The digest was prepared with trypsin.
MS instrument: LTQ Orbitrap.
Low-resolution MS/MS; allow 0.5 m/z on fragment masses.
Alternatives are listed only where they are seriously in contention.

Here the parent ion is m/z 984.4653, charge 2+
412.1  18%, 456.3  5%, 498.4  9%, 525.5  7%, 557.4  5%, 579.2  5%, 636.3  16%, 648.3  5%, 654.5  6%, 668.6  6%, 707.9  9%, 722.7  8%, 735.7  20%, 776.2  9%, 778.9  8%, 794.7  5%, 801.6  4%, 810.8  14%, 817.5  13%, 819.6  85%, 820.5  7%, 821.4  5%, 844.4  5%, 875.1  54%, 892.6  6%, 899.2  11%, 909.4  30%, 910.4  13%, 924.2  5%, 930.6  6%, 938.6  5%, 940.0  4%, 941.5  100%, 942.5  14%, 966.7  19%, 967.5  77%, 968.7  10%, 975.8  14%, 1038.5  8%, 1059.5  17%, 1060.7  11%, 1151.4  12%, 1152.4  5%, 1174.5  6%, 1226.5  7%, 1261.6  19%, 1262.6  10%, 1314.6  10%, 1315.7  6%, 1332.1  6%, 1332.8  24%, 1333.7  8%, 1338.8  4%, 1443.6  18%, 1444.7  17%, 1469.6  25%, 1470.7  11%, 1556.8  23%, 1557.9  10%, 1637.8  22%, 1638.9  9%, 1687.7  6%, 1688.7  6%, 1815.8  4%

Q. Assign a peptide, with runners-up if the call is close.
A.
  MAQPAHASDEIYEIMQK(+6) [0.99]

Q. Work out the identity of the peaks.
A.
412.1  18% y3, 456.3  5% ?, 498.4  9% ?, 525.5  7% ?, 557.4  5% ?, 579.2  5% ?, 636.3  16% b6, 648.3  5% ?, 654.5  6% y5, 668.6  6% ?, 707.9  9% ?, 722.7  8% ?, 735.7  20% ?, 776.2  9% ?, 778.9  8% b14²⁺, 794.7  5% ?, 801.6  4% ?, 810.8  14% ?, 817.5  13% y6, 819.6  85% y14²⁺, 820.5  7% ?, 821.4  5% ?, 844.4  5% b15²⁺, 875.1  54% ?, 892.6  6% ?, 899.2  11% ?, 909.4  30% b9, 910.4  13% b9 13C, 924.2  5% ?, 930.6  6% y7, 938.6  5% ?, 940.0  4% ?, 941.5  100% ?, 942.5  14% ?, 966.7  19% ?, 967.5  77% ?, 968.7  10% ?, 975.8  14% p-H2O²⁺, 1038.5  8% b10, 1059.5  17% y8, 1060.7  11% y8 13C, 1151.4  12% b11, 1152.4  5% b11 13C, 1174.5  6% y9, 1226.5  7% ?, 1261.6  19% y10, 1262.6  10% y10 13C, 1314.6  10% b12, 1315.7  6% ?, 1332.1  6% ?, 1332.8  24% y11, 1333.7  8% y11 13C, 1338.8  4% ?, 1443.6  18% b13, 1444.7  17% b13 13C, 1469.6  25% y12, 1470.7  11% y12 13C, 1556.8  23% b14, 1557.9  10% b14 13C, 1637.8  22% y14, 1638.9  9% y14 13C, 1687.7  6% b15, 1688.7  6% b15 13C, 1815.8  4% b16

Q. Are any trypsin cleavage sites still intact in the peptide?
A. Missed cleavages: none.

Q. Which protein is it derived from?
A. Platelet-derived growth factor receptor beta (Pdgfrb, P05622), residues 922 to 938.

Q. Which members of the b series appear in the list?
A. b6, b9, b10, b11, b12, b13, b14, b15 and b16.